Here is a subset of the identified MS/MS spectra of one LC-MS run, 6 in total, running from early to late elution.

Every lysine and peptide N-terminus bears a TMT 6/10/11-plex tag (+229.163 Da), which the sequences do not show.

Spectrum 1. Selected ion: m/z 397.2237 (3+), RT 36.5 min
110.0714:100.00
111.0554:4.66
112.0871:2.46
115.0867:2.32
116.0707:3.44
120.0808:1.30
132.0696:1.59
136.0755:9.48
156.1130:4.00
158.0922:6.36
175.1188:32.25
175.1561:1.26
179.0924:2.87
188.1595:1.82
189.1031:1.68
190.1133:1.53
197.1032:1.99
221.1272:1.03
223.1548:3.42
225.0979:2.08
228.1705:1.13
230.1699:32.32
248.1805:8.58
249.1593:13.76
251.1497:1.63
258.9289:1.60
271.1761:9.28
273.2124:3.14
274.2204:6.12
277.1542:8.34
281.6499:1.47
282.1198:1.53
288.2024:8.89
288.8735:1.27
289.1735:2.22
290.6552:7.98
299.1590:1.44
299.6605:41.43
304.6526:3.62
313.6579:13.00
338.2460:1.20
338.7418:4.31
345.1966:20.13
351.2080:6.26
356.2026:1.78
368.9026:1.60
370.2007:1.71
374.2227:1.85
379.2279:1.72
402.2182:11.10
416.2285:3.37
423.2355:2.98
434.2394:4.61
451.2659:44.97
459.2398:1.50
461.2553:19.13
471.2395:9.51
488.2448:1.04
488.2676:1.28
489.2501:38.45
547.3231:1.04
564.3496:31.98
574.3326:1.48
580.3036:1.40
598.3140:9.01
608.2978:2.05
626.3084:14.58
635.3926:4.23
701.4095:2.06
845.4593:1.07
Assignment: N[Deamidated]GSHIYLR
Certainty: near certain
Mods: deamidation on N1; Error: +3.2 ppm; Precursor neutral mass: 1188.649 Da
Assignments: 175.1188 = y1 +R, 288.2024 = y2 +L, 451.2659 = y3 +Y, 564.3496 = y4 +I, 701.4095 = y5 +H, 351.2080 = y5 2+, 845.4593 = y7 +GS, 423.2355 = y7 2+, 345.1966 = b1 +N[Deamidated], 402.2182 = b2 +G, 489.2501 = b3 +S, 626.3084 = b4 +H, 313.6579 = b4 2+, 370.2007 = b5 2+ +I, 158.0922 = y1-NH3, 271.1761 = y2-NH3, 434.2394 = y3-NH3, 547.3231 = y4-NH3, 471.2395 = b3-H2O, 608.2978 = b4-H2O, 304.6526 = b4-H2O 2+, 374.2227 = a2, 461.2553 = a3, 598.3140 = a4, 197.1032 = internal SH-CO, 223.1548 = internal HI-CO, 225.0979 = internal SH, 249.1593 = internal IY-CO, 251.1497 = internal HI, 277.1542 = internal IY, 282.1198 = internal GSH, 110.0714 = imm(H), 112.0871 = imm(R-NH3), 136.0755 = imm(Y), 230.1699 = whole tag

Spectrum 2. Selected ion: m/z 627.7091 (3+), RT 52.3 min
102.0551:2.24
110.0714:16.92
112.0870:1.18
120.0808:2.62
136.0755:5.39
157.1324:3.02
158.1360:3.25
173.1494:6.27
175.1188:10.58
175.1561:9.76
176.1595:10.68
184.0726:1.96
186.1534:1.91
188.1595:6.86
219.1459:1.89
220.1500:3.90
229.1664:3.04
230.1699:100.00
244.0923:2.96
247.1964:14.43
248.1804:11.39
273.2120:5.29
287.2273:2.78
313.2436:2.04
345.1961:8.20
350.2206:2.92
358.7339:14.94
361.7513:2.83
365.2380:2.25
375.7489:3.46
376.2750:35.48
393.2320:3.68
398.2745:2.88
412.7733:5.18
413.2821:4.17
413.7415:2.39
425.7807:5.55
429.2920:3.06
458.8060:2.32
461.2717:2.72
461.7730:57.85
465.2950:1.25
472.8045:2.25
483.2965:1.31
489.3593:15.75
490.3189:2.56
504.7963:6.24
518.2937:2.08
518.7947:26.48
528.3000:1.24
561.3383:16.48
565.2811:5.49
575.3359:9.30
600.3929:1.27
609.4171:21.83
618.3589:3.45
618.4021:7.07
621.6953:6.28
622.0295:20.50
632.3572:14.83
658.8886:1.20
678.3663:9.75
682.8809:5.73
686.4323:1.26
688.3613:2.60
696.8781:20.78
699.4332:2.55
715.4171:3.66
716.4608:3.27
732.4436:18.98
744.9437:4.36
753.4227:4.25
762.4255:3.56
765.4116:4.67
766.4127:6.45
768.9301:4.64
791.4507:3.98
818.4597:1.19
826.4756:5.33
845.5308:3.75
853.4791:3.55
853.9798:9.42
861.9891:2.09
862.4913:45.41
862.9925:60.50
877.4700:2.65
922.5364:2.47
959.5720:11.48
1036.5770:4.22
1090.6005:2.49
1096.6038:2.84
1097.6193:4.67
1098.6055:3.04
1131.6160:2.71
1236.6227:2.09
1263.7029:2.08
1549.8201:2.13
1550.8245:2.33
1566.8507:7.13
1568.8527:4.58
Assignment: YKGDNINEIK
Certainty: near certain
Mods: only the fixed ones; Error: +4.2 ppm; Precursor neutral mass: 1880.105 Da; Termini: one end was not made by the enzyme
Assignments: 376.2750 = y1 +K, 489.3593 = y2 +I, 618.4021 = y3 +E, 732.4436 = y4 +N, 845.5308 = y5 +I, 959.5720 = y6 +N, 1131.6160 = y8 +GD, 744.9437 = y9 2+ +K, 393.2320 = b1 +Y, 375.7489 = b2 2+ +K, 922.5364 = b4 +GD, 461.7730 = b4 2+, 1036.5770 = b5 +N, 518.7947 = b5 2+, 575.3359 = b6 2+ +I, 1263.7029 = b7 +N, 632.3572 = b7 2+, 696.8781 = b8 2+ +E, 753.4227 = b9 2+ +I, 600.3929 = y3-H2O, 715.4171 = y4-NH3, 688.3613 = b8-NH3 2+, 365.2380 = a1, 621.6953 = precursor-H2O 3+, 622.0295 = precursor-NH3 3+, 102.0551 = imm(E), 136.0755 = imm(Y), 230.1699 = whole tag

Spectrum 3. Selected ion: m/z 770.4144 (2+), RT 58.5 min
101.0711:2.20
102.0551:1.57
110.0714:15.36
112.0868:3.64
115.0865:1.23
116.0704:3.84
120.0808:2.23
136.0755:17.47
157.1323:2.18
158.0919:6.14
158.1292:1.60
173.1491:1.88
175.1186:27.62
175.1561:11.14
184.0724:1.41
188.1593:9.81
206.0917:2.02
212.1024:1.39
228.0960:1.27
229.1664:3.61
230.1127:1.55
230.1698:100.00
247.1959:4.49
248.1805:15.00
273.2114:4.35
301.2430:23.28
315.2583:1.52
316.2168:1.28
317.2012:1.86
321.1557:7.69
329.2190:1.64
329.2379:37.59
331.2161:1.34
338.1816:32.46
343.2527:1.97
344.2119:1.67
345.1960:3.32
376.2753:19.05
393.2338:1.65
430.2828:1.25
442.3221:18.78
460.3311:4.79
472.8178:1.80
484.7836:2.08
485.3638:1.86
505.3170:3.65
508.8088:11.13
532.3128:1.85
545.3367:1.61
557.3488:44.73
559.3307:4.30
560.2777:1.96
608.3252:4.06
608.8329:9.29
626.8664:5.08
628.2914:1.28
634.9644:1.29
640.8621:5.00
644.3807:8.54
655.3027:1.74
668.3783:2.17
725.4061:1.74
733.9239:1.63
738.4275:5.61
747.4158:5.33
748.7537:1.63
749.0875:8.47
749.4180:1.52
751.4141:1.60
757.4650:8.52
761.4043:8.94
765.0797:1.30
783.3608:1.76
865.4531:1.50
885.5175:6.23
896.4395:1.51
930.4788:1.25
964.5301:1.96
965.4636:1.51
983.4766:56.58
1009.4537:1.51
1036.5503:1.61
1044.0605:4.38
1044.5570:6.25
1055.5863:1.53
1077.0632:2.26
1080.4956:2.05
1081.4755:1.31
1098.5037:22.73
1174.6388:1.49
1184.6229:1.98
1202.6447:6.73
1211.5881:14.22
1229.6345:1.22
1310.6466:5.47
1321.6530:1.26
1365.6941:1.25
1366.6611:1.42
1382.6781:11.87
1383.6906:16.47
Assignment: VIN[Deamidated]SIQTSEYR
Certainty: near certain
Mods: deamidation on N3; Error: -0.1 ppm; Precursor neutral mass: 1538.814 Da
Assignments: 175.1186 = y1 +R, 338.1816 = y2 +Y, 655.3027 = y5 +TSE, 783.3608 = y6 +Q, 896.4395 = y7 +I, 983.4766 = y8 +S, 1098.5037 = y9 +N[Deamidated], 1211.5881 = y10 +I, 329.2379 = b1 +V, 442.3221 = b2 +I, 557.3488 = b3 +N[Deamidated], 644.3807 = b4 +S, 757.4650 = b5 +I, 885.5175 = b6 +Q, 1202.6447 = b9 +TSE, 158.0919 = y1-NH3, 321.1557 = y2-NH3, 965.4636 = y8-H2O, 1080.4956 = y9-H2O, 1081.4755 = y9-NH3, 1055.5863 = b8-H2O, 1184.6229 = b9-H2O, 301.2430 = a1, 761.4043 = precursor-H2O 2+, 212.1024 = internal QT-H2O, 230.1127 = internal QT, 101.0711 = imm(Q), 102.0551 = imm(E), 112.0868 = imm(R-NH3), 136.0755 = imm(Y), 230.1698 = whole tag

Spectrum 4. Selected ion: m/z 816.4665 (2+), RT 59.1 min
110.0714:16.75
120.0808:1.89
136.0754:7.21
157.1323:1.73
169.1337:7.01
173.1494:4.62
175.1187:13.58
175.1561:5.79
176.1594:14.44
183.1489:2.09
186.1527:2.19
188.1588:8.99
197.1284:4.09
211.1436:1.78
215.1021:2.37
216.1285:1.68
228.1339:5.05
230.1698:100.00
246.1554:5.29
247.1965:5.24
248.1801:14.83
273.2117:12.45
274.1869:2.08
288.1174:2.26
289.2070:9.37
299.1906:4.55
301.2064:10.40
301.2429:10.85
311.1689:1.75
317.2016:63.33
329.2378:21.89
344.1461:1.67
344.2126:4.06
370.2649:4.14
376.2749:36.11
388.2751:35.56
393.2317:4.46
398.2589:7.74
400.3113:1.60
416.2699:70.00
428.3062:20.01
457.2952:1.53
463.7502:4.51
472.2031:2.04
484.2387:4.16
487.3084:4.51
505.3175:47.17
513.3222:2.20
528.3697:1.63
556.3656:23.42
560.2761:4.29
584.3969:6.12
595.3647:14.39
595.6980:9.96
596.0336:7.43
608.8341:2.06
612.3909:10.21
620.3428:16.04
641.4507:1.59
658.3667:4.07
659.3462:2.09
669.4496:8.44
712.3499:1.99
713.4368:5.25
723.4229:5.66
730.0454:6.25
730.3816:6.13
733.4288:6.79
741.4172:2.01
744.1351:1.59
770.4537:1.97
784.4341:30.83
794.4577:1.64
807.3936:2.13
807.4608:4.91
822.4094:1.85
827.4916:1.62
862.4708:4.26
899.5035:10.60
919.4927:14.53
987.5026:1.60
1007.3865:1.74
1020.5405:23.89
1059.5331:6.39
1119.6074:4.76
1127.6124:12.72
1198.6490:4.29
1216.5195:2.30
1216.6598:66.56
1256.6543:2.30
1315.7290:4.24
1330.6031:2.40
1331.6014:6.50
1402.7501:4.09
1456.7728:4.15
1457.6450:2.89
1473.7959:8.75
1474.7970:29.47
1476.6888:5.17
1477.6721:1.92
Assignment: SVPVTGEIDEK
Certainty: near certain
Mods: only the fixed ones; Error: +0.1 ppm; Precursor neutral mass: 1630.918 Da; Termini: one end was not made by the enzyme
Assignments: 376.2749 = y1 +K, 505.3175 = y2 +E, 620.3428 = y3 +D, 733.4288 = y4 +I, 862.4708 = y5 +E, 919.4927 = y6 +G, 1020.5405 = y7 +T, 1119.6074 = y8 +V, 1216.6598 = y9 +P, 608.8341 = y9 2+, 1315.7290 = y10 +V, 658.3667 = y10 2+, 317.2016 = b1 +S, 416.2699 = b2 +V, 513.3222 = b3 +P, 612.3909 = b4 +V, 713.4368 = b5 +T, 770.4537 = b6 +G, 899.5035 = b7 +E, 1127.6124 = b9 +ID, 1256.6543 = b10 +E, 487.3084 = y2-H2O, 1198.6490 = y9-H2O, 398.2589 = b2-H2O, 289.2070 = a1, 388.2751 = a2, 584.3969 = a4, 807.4608 = precursor-H2O 2+, 169.1337 = internal VP-CO, 197.1284 = internal VP, 288.1174 = internal TGE, 484.2387 = internal PVTGE, 230.1698 = whole tag

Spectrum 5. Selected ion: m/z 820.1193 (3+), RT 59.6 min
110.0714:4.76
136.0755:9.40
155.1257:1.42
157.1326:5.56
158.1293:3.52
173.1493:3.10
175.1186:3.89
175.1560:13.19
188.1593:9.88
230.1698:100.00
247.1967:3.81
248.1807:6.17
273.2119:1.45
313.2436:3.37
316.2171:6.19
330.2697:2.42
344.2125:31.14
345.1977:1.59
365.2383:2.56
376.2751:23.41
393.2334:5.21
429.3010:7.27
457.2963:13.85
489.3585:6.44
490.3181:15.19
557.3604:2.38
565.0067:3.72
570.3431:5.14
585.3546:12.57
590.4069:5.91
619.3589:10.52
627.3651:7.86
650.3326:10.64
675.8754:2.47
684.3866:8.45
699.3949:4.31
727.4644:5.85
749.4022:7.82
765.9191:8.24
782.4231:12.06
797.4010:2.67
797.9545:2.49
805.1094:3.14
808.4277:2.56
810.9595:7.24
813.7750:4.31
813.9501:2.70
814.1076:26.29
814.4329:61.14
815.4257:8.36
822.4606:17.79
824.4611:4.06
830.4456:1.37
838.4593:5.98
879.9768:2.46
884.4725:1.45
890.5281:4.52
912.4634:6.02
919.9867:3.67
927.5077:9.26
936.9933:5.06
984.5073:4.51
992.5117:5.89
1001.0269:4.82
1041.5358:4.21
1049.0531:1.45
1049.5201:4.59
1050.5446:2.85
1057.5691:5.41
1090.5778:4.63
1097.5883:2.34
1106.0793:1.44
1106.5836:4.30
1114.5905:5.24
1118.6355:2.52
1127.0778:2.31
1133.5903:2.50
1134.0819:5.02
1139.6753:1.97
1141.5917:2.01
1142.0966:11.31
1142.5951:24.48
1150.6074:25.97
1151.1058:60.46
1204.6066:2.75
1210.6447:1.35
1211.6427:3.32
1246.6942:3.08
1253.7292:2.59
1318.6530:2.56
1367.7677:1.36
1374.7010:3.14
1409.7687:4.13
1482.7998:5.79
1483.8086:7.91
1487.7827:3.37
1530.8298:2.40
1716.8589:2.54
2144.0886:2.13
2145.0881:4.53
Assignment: NLQNDIYNNKYENK via the M+1 peak
Certainty: near certain
Mods: only the fixed ones; Precursor neutral mass: 2457.336 Da (M+1 peak)
Assignments: 376.2751 = y1 +K, 490.3181 = y2 +N, 619.3589 = y3 +E, 782.4231 = y4 +Y, 1139.6753 = y5 +K, 570.3431 = y5 2+, 1253.7292 = y6 +N, 627.3651 = y6 2+, 1367.7677 = y7 +N, 684.3866 = y7 2+, 1530.8298 = y8 +Y, 765.9191 = y8 2+, 822.4606 = y9 2+ +I, 879.9768 = y10 2+ +D, 936.9933 = y11 2+ +N, 1001.0269 = y12 2+ +Q, 1057.5691 = y13 2+ +L, 344.2125 = b1 +N, 457.2963 = b2 +L, 585.3546 = b3 +Q, 699.3949 = b4 +N, 927.5077 = b6 +DI, 1090.5778 = b7 +Y, 1204.6066 = b8 +N, 1318.6530 = b9 +N, 838.4593 = b10 2+ +K, 919.9867 = b11 2+ +Y, 984.5073 = b12 2+ +E, 1041.5358 = b13 2+ +N, 675.8754 = y7-NH3 2+, 813.9501 = y9-NH3 2+, 992.5117 = y12-NH3 2+, 1049.0531 = y13-NH3 2+, 797.4010 = b5-NH3, 316.2171 = a1, 429.3010 = a2, 557.3604 = a3, 813.7750 = precursor-H2O 3+, 814.1076 = precursor-NH3 3+, 136.0755 = imm(Y), 230.1698 = whole tag

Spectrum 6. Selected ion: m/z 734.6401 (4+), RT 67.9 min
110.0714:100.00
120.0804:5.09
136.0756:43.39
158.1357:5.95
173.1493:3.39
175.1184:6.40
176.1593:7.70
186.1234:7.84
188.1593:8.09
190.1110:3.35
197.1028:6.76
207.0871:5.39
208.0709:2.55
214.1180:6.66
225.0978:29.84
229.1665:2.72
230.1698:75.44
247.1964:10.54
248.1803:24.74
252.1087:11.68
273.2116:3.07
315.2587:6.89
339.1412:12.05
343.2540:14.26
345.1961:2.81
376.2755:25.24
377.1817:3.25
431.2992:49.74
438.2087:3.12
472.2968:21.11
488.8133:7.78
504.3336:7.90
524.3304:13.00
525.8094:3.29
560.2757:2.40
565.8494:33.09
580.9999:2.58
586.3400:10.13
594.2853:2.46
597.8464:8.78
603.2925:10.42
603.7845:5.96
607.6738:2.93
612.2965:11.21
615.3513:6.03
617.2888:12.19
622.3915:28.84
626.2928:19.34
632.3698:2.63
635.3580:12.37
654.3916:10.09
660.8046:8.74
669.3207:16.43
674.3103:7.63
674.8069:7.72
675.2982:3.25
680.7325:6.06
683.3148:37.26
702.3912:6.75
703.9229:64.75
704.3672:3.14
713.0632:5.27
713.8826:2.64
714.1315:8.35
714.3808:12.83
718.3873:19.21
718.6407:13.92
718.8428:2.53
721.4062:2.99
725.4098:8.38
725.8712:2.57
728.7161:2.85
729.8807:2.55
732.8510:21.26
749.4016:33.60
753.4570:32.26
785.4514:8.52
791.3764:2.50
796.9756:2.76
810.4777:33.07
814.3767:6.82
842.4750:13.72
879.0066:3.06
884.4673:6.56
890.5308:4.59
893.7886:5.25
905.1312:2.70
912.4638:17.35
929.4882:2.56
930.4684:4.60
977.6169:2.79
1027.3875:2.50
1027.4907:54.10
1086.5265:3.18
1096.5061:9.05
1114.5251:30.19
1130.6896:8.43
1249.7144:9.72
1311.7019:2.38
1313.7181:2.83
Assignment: LEYNYN[Deamidated]SHNVYIM[Oxidation]ADKQK via the M+1 peak
Certainty: very likely
Mods: deamidation on N6 and oxidation on M13; Precursor neutral mass: 2934.531 Da (M+1 peak)
Assignments: 376.2755 = y1 +K, 504.3336 = y2 +Q, 431.2992 = y3 2+ +K, 488.8133 = y4 2+ +D, 524.3304 = y5 2+ +A, 597.8464 = y6 2+ +M[Oxidation], 654.3916 = y7 2+ +I, 785.4514 = y9 2+ +VY, 842.4750 = y10 2+ +N, 607.6738 = y11 3+ +H, 343.2540 = b1 +L, 472.2968 = b2 +E, 635.3580 = b3 +Y, 749.4016 = b4 +N, 912.4638 = b5 +Y, 1027.4907 = b6 +N[Deamidated], 1114.5251 = b7 +S, 626.2928 = b8 2+ +H, 683.3148 = b9 2+ +N, 732.8510 = b10 2+ +V, 814.3767 = b11 2+ +Y, 1130.6896 = y6-CH4SO, 565.8494 = y6-CH4SO 2+, 622.3915 = y7-CH4SO 2+, 753.4570 = y9-CH4SO 2+, 810.4777 = y10-CH4SO 2+, 1096.5061 = b7-H2O, 617.2888 = b8-H2O 2+, 674.3103 = b9-H2O 2+, 674.8069 = b9-NH3 2+, 315.2587 = a1, 721.4062 = a4, 884.4673 = a5, 1086.5265 = a7, 718.3873 = precursor-CH4SO 4+, 729.8807 = precursor-H2O 4+, 186.1234 = internal NV-CO, 197.1028 = internal SH-CO, 207.0871 = internal SH-H2O, 214.1180 = internal NV, 225.0978 = internal SH, 252.1087 = internal HN, 339.1412 = internal SHN, 377.1817 = internal NVY, 438.2087 = internal SHNV, 110.0714 = imm(H), 136.0756 = imm(Y), 230.1698 = whole tag, 718.6407 = precursor-CH4SO 4+ 13C

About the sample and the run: The sample analysed here came from Plasmodium falciparum. Schizont-stage infected erythrocytes purified, lysed; streptavidin pull-down of biotinylated proteins, on-bead trypsin digestion, TMT6plex labelling and pooling; nanoLC C18 (HSS T3), Q Exactive Plus, positive DDA. Experimental condition: material: schizont-infected erythrocytes; genotype: PfAIP-2xFKBP-GFP with mCherry-FRB-BirA* ligase; extract: streptavidin enrichment of biotinylated proteins; method: TMT labelling, nanoLC-MS/MS Q Exactive Plus, positive DDA; mixed samples: rapalog-treated and untreated. Protein digestion was performed with trypsin.